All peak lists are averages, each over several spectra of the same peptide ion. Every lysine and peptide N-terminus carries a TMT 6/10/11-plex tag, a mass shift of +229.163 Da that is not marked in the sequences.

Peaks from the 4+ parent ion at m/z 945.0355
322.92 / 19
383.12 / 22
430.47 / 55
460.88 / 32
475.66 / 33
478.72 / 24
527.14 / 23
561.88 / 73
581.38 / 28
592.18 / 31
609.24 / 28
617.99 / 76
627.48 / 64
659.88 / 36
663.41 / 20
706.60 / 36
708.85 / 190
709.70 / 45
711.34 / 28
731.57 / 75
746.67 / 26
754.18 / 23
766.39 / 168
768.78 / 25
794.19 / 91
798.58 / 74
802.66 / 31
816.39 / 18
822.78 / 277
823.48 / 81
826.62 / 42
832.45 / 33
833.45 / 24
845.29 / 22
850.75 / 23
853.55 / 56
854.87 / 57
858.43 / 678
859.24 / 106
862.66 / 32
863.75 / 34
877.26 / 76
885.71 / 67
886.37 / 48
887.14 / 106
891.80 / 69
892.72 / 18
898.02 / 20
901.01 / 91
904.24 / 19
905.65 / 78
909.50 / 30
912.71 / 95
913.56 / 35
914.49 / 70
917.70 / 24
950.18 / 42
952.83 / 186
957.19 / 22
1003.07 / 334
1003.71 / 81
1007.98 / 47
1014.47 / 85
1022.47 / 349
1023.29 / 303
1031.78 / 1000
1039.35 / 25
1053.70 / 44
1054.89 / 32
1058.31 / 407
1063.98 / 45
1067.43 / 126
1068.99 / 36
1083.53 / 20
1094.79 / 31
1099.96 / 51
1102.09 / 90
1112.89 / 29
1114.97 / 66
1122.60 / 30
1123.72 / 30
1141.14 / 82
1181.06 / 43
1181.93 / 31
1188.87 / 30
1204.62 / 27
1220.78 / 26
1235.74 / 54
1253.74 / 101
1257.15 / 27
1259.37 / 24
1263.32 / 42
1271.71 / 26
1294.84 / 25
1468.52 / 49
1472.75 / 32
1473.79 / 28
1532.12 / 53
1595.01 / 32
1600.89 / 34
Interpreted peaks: 708.85 = b11(2+); 766.39 = b5; 853.55 = b6; 858.43 = b14(2+); 887.14 = b15(2+); 952.83 = y17(2+); 1003.07 = y18(2+); 1014.47 = b18(2+); 1022.47 = y19-H2O(2+); 1031.78 = y19(2+); 1058.31 = y20-H2O(2+); 1067.43 = y20(2+); 1235.74 = b10-H2O; 1253.74 = b10; 1294.84 = y10
Ranking:
1. LNPLVSSLSLYDIAGTPGVAADVSHINSPALVK, probability 99%
Modified residues: only the fixed ones | Molecular formula: C165[13C]8H284N40[15N]2O51 | Calculated mass: 3776.1130 Da | Share of listed intensity explained: 48% | Backbone bonds with an ion: 10 of 32 | Residues whose order the peaks leave open: L1-V5, S7-L10, D12-I13, P17-G18, V19-V23, S24-K33

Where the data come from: The sample originates from Zea mays. The method of fragmentation was CID. Low-resolution MS/MS; allow 0.5 m/z on fragment masses.